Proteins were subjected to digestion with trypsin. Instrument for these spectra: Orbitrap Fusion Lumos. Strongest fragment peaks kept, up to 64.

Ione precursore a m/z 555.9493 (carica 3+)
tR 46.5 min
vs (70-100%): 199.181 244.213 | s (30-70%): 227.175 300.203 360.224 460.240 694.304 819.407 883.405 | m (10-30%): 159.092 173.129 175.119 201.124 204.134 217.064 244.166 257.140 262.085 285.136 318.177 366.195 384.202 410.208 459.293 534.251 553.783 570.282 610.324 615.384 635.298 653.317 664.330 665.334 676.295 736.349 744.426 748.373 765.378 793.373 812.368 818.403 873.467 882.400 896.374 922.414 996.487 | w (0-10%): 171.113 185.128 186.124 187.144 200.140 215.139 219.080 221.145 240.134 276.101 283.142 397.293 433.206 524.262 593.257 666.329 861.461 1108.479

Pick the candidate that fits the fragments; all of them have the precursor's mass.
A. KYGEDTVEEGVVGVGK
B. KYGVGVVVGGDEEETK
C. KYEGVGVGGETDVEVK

Candidate A.

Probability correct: 99%
Peak annotations:
186.12 → y2-H2O
204.13 → y2
360.22 → y4
459.29 → y5
593.26 → b5
615.38 → y7
676.30 → b6-H2O
694.30 → b6
744.43 → y8
765.38 → a7
793.37 → b7
873.47 → y9
922.41 → b8
1108.48 → b10
Probably co-isolated: HFVWTTC[+57.0215]TTTDGNK, charge 3, m/z 556.59; its peaks: b2 285.14, y3 318.18, b3 384.20, y4 433.21, y5 534.25, b4 570.28, y6 635.30, y7 736.35, y8 896.37